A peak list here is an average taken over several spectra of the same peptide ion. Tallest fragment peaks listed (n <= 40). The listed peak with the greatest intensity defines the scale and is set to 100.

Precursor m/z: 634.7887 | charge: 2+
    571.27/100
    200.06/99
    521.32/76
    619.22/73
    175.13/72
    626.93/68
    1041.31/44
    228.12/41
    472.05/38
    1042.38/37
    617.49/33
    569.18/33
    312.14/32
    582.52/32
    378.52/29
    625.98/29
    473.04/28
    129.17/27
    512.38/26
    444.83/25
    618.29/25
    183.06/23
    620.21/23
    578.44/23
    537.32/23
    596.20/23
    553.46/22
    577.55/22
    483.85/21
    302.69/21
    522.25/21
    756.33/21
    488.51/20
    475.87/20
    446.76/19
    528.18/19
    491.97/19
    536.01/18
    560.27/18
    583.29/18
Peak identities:
175.13,y1
312.14,y2
472.05,y3
619.22,y4
756.33,y5
1041.31,y8
521.32,y8 2+
228.12,b2
200.06,a2
625.98,precursor-H2O 2+
620.21,y4 M+1
Peptide call: NLGNNHFC[Carbamidomethyl]HR (confidence 0.99)
Molecular formula: C52H77N21O15S; Explained intensity: 40%; Bonds covered: 6 of 9

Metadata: Taxonomy: Zea mays. Fragment ions were generated by HCD. Expect fragment mass errors of up to 0.5 m/z.